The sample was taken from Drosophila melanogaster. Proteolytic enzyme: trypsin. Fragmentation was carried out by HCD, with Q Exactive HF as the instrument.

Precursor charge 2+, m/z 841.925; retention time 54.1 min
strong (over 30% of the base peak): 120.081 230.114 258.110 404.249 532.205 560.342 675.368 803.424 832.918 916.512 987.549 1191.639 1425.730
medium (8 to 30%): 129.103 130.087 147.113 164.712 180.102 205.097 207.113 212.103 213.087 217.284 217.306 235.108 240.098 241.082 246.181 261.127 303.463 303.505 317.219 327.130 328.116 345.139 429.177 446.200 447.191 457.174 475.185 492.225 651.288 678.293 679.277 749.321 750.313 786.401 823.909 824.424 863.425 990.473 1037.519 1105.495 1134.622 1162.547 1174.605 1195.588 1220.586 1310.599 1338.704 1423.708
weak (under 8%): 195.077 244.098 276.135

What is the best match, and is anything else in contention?
  QESFGFALQDGVSAVK, 99%

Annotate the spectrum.
mz,ion
147.113,y1+ +K
246.181,y2+ +V
317.219,y3+ +A
404.249,y4+ +S
560.342,y6+ +GV
675.368,y7+ +D
803.424,y8+ +Q
916.512,y9+ +L
987.549,y10+ +A
1134.622,y11+ +F
1191.639,y12+ +G
1338.704,y13+ +F
1425.730,y14+ +S
258.110,b2+ +QE
345.139,b3+ +S
129.103,y1-H2O+
130.087,y1-NH3+
786.401,y8-NH3+
1174.605,y12-NH3+
240.098,b2-H2O+
241.082,b2-NH3+
327.130,b3-H2O+
328.116,b3-NH3+
475.185,b4-NH3+
532.205,b5-NH3+
678.293,b6-H2O+
679.277,b6-NH3+
749.321,b7-H2O+
750.313,b7-NH3+
990.473,b9-H2O+
1105.495,b10-H2O+
230.114,a2+
832.918,precursor-H2O++
205.097,int. FG
207.113,int. SF-CO
235.108,int. SF
276.135,int. GFA
120.081,imm F

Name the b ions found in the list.
b2 and b3.

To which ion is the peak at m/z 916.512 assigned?
The peak at m/z 916.512 belongs to y9+, i.e. the last 9 residues (LQDGVSAVK), charge 1+.